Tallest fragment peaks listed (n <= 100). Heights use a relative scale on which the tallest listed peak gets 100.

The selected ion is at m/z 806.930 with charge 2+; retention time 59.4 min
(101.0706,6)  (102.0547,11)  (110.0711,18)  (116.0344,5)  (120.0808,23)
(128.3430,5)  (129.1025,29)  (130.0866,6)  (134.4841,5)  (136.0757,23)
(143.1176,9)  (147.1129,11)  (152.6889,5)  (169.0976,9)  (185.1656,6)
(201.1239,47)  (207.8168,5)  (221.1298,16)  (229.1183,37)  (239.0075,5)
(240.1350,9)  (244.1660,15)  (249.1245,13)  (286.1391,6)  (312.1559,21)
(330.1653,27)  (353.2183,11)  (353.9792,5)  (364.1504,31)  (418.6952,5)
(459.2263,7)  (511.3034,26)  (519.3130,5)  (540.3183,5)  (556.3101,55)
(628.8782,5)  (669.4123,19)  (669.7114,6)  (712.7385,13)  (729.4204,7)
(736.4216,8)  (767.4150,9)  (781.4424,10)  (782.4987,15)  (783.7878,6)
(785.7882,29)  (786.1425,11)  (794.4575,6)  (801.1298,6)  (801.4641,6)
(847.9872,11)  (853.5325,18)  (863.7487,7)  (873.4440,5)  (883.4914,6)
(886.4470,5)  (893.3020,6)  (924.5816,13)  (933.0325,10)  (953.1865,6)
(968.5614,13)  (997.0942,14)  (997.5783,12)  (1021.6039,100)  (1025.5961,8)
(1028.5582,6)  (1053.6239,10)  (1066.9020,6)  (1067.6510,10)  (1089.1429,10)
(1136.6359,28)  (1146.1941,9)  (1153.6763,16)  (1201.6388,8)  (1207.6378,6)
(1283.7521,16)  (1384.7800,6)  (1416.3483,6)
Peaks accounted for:
y1 +K: 147.1129
y2 +P: 244.1660
y6: 556.3101
y11: 1021.6039
y11^2: 511.3034
y12 +D: 1136.6359
b2 +N[+0.9840]L: 229.1183
b3 +T: 330.1653
y1-H2O: 129.1025
y1-NH3: 130.0866
b3-H2O: 312.1559
b4-H2O: 459.2263
a2: 201.1239
int(PAA): 240.1350
int(PAAL): 353.2183
int(TFD): 364.1504
F immonium: 120.0808
ID: N[+0.9840]LTFDPAALLPGASPK, probability 90%
Mods: deamidation on N1 | Calculated mass: 1611.8508 Da | Observed mass: 1611.845 Da

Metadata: Taxonomy: Homo sapiens. Fragmentation = HCD.